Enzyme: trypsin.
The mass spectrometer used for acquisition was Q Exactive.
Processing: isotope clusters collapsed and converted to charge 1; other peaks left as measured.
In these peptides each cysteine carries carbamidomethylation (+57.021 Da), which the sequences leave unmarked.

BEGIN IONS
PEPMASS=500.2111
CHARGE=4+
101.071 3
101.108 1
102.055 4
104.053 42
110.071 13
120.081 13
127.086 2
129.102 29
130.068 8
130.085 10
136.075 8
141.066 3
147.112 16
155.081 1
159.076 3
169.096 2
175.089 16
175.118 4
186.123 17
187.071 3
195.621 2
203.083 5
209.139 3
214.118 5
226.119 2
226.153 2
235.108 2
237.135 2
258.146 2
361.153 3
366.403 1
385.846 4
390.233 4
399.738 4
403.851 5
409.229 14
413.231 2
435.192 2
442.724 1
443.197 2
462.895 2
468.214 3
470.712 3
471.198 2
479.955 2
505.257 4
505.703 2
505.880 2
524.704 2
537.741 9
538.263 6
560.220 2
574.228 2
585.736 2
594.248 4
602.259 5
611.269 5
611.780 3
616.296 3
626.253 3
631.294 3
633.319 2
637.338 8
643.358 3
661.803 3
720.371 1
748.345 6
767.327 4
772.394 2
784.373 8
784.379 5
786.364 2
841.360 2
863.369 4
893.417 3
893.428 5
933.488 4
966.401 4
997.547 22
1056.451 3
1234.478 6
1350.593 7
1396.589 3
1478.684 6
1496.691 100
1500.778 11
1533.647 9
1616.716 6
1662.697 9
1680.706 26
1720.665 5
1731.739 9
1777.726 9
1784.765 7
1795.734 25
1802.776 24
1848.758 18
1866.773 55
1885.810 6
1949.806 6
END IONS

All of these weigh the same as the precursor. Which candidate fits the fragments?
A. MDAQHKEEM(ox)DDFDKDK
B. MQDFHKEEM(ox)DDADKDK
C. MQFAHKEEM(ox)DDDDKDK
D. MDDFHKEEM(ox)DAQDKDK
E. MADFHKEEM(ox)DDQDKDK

E

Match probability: 99%
Ion assignments:
y15 1866.773
imm M 104.053
y1-H2O 129.102
y13 1680.706
y14 1795.734
y15-CH4SO 1802.776
y15-H2O 1848.758
a2 175.089
y1 147.112
imm H 110.071
imm F 120.081
y1-NH3 130.085
y12 1533.647
y13-H2O 1662.697
y14-H2O 1777.726
y14-CH4SO 1731.739
y6 748.345
y13-CH4SO 1616.716
b2 203.083
imm E 102.055
y4 505.257
y7 863.369
y12++ 767.327
y3 390.233
y11 1396.589
y5-NH3 616.296
imm Q 101.071
y3++ 195.621
b7-H2O 841.360
y5 633.319
y8++ 505.703
int ADFH 471.198
int FHK 413.231
imm K 101.108